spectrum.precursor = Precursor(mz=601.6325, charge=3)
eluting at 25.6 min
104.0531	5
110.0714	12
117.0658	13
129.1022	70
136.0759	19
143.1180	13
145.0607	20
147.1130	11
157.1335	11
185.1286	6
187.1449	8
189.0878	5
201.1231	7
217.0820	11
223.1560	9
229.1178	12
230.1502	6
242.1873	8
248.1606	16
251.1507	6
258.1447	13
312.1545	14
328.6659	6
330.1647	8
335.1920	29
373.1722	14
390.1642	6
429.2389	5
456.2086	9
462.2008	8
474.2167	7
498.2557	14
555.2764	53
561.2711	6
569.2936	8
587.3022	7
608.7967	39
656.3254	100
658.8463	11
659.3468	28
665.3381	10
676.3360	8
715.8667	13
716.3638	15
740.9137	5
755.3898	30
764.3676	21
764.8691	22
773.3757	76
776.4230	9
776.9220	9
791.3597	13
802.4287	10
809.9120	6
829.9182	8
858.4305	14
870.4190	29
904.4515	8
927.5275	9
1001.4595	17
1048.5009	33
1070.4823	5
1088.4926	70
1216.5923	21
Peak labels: 104.0531 (imm(M)), 117.0658 (a2), 129.1022 (y1-H2O), 136.0759 (imm(Y)), 145.0607 (b2), 147.1130 (y1), 189.0878 (internal ST), 201.1231 (internal VT), 217.0820 (internal DT), 229.1178 (internal ID), 230.1502 (a3), 242.1873 (internal IK), 248.1606 (y2), 258.1447 (b3), 312.1545 (internal IDT-H2O), 328.6659 (y6++), 330.1647 (internal IDT), 335.1920 (y3), 373.1722 (b4), 456.2086 (b5-H2O), 462.2008 (internal KSMD), 474.2167 (b5), 498.2557 (y4), 555.2764 (y5), 569.2936 (b6-H2O), 587.3022 (b6), 608.7967 (y11++), 656.3254 (y6), 665.3381 (y12++), 715.8667 (y13++), 716.3638 (y13++ 13C), 755.3898 (y7), 764.3676 (y14-H2O++), 764.8691 (y14-NH3++), 773.3757 (y14++), 802.4287 (b8), 829.9182 (y15++), 858.4305 (y16++), 870.4190 (y8), 1001.4595 (y9), 1048.5009 (b10), 1070.4823 (y10-H2O), 1088.4926 (y10), 1216.5923 (y11)
Interpretation: SGIDTIKSMDVTGYSTK [99%]
Chemical formula: C76H127N19O29S
Explained intensity: 83%
Bonds covered: 16 of 16
From protein: 3-oxoacyl-[acyl-carrier-protein] synthase 2 (Amuc_1327, B2UKM8)
Precursor neutral mass: 1801.876 Da

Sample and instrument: The sample analysed here came from Akkermansia muciniphila ATCC BAA-835. Sample conditions: strain: MucT (ATCC BAA-835); material: cells; medium: basal medium; treatment: vehicle control; time: 21 h. The peptides come from proteins digested with trypsin. The instrument in this experiment was Orbitrap Exploris 480; ions were fragmented by HCD.